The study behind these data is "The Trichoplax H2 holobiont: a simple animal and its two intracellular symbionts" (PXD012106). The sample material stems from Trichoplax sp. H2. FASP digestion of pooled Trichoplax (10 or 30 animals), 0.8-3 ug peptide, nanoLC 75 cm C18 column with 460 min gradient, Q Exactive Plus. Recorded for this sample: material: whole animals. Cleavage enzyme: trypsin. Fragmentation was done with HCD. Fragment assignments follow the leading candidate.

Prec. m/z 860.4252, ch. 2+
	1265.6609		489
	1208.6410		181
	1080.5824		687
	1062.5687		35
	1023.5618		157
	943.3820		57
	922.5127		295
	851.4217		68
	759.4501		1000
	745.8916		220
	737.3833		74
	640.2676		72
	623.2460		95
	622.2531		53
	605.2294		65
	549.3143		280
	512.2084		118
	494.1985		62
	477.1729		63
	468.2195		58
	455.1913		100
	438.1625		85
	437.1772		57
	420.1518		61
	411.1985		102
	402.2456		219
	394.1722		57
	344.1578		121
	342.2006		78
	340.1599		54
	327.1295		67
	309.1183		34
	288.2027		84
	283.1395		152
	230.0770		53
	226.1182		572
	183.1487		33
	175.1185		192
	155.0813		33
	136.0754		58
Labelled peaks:
y1 +R 175.1185
y2 +L 288.2027
y3 +N 402.2456
y4 +F 549.3143
y6 +PI 759.4501
y7 +Y 922.5127
y8 +T 1023.5618
y9 +G 1080.5824
y10 +Q 1208.6410
y11 +G 1265.6609
y13++ +PQ 745.8916
b3 +N[+0.9840]GG 230.0770
b4 +P 327.1295
b5 +Q 455.1913
b6 +G 512.2084
b7 +Q 640.2676
y9-H2O 1062.5687
y13-NH3++ 737.3833
b4-H2O 309.1183
b5-H2O 437.1772
b5-NH3 438.1625
b6-H2O 494.1985
b7-H2O 622.2531
b7-NH3 623.2460
b10-H2O 943.3820
precursor-H2O++ 851.4217
internal GP 155.0813
internal PQ 226.1182
internal GPQ 283.1395
internal GGPQ 340.1599
internal GQGT 344.1578
internal PQGQ 411.1985
internal PQGQG 468.2195
Y immonium 136.0754
ID: N[+0.9840]GGPQGQGTYPIFNLR, almost certain
Chemical formula: C76H114N22O24 | Mass error: -1.0 ppm | Intensity explained: 94% | Bond coverage: 12 of 15 | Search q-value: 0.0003 | From protein: Metallo-beta-lactamase domain-containing protein (TRIADDRAFT_37642, B3RTI2) | Location: 540-555 | Order not fixed by the main ion series: N1-G3, P11-I12